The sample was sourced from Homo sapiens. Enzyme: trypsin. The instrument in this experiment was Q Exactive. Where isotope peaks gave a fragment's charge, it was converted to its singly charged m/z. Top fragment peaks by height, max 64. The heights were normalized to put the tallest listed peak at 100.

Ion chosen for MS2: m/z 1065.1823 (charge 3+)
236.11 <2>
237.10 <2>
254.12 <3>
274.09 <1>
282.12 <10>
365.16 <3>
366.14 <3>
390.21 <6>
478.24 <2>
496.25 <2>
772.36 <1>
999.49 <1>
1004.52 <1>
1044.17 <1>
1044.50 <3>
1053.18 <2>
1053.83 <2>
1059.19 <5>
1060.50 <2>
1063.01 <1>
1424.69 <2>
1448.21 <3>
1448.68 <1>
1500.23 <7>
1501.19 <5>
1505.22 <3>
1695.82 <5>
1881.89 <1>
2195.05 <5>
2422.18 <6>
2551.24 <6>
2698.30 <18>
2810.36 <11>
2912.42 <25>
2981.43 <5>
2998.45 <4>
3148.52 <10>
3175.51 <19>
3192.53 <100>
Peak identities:
390.21 y3
1004.52 y8
1424.69 y11
1695.82 y13
1881.89 y15
2195.05 y18
2422.18 y20
2551.24 y21
2698.30 y22
2912.42 y24
1500.23 y25 2+
282.12 b2
496.25 b4
772.36 b6
999.49 b8
1448.21 y24-NH3 2+
2981.43 y25-H2O
365.16 b3-H2O
478.24 b4-H2O
254.12 a2
1059.19 precursor-H2O 3+
Interpretation: [+57.0215]-HSTIFENLANKADRDQYELLC[+57.0215]LDNTR
Conf.: very weak, 30%
Alternatives: H[+57.0215]STIFENLANKADRDQYELLC[+57.0215]LDNTR - very weak, 10%
The fragments leave the site open.